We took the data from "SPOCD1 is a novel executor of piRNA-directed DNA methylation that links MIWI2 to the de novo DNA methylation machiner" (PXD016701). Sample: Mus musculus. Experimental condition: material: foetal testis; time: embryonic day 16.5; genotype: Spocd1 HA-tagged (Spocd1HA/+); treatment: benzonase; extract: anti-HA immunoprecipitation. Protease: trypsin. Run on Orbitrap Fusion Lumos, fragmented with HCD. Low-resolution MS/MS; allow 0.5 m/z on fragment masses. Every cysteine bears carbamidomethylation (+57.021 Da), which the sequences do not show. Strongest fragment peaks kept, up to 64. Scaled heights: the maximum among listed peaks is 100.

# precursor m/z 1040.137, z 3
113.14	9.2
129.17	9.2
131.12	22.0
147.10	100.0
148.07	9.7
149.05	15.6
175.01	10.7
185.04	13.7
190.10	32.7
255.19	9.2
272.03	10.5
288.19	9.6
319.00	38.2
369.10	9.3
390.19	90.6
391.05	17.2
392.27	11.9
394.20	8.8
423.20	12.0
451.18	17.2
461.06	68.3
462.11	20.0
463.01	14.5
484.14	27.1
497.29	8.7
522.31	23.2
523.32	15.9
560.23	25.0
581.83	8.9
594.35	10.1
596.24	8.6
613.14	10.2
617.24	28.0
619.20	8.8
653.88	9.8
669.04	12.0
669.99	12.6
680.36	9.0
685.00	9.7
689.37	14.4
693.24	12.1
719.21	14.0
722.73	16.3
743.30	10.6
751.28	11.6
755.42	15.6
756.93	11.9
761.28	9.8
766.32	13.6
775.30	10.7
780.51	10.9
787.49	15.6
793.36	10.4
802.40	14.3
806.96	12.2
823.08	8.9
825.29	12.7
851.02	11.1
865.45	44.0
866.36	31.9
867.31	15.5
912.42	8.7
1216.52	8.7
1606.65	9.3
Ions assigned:
175.01  y1
190.10  b1
288.19  y2
319.00  b2
390.19  b3
391.05  b3 13C
451.18  y3
461.06  b4
462.11  b4 13C
522.31  y4
560.23  b5
617.24  b6
756.93  b16²⁺
865.45  y7
1216.52  y23²⁺
1606.65  y14
Call: [Acetyl]-M[Oxidation]EAAVGAPDGVDQGGVGPLEDETPMDAYLR [0.99]
Formula: C131H204N34O50S2 | Calculated mass: 3117.3907 Da | Bonds covered: 13 of 29 | Source protein: OTU domain-containing protein 4 (Otud4, B2RRE7) | Species: Mus musculus | Order not shown by the fragments: P8-V16, G17-T23, P24-D26